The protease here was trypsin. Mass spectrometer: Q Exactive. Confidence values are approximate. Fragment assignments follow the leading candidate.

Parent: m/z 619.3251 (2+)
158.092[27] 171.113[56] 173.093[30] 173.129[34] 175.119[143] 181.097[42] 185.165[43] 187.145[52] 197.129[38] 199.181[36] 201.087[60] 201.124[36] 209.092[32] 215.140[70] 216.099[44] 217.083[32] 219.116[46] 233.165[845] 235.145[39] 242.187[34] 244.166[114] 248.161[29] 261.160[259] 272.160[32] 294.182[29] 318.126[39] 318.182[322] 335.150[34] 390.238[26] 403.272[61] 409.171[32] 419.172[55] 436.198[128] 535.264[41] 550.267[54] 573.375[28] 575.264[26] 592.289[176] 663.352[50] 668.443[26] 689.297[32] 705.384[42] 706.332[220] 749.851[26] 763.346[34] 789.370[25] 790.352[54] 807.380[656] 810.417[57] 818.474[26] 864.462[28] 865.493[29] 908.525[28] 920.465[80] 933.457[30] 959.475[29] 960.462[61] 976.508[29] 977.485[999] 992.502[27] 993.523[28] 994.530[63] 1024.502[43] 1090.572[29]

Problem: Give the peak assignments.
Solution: {"y1": 175.119, "y2": 335.150, "y3": 436.198, "y4": 535.264, "y5": 592.289, "y6": 706.332, "y7": 807.380, "y8": 920.465, "y9": 977.485, "y10": 1090.572, "b2": 261.160, "b3": 318.182, "y1-NH3": 158.092, "y2-NH3": 318.126, "y3-NH3": 419.172, "y5-NH3": 575.264, "y7-H2O": 789.370, "y7-NH3": 790.352, "y9-H2O": 959.475, "y9-NH3": 960.462, "a2": 233.165, "internal IG": 171.113, "internal VT-CO": 173.129, "internal IT-CO": 187.145, "internal IT-H2O": 197.129, "internal VT": 201.124, "internal IT": 215.140, "internal TN": 216.099, "internal GIT": 272.160}

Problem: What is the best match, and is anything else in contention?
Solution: FIGITNGVTC[+57.0215]R 99%